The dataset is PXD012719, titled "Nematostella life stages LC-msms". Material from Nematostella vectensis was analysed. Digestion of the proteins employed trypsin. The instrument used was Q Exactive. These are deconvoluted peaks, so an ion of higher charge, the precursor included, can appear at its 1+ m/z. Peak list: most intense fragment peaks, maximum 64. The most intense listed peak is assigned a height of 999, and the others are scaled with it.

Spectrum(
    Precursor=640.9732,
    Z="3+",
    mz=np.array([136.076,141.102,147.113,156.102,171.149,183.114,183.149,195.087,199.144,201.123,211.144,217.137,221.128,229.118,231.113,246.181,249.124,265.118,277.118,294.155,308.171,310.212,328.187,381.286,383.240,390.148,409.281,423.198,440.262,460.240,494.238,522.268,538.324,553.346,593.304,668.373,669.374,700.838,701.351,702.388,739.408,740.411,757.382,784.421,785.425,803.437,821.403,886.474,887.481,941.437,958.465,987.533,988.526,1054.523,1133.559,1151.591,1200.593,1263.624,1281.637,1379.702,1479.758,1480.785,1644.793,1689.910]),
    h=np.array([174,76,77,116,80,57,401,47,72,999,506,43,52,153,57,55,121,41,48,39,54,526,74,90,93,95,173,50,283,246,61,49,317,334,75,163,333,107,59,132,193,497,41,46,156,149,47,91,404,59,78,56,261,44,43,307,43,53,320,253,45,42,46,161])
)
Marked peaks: y1 +K = 147.113, y4 +PTD = 460.240, y7 +FVD = 821.403, y8 +H = 958.465, y10 +IE = 1200.593, y12^2+ +AE = 700.838, y13^2+ +L = 757.382, y14 +M = 1644.793, b2 +EF = 277.118, y8-NH3 = 941.437, b3-H2O = 390.148, a2 = 249.124
First choice: EFMLAEIEHFVDPTDK
Est. probability: 0.90
Alternative assignments: none close
Modified residues: none
Molecular formula: C87H129N19O28S
Calculated mass: 1919.8975 Da
Error: +0.1 ppm
Bonds covered: 8 of 15
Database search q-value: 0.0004
Taxon: Nematostella vectensis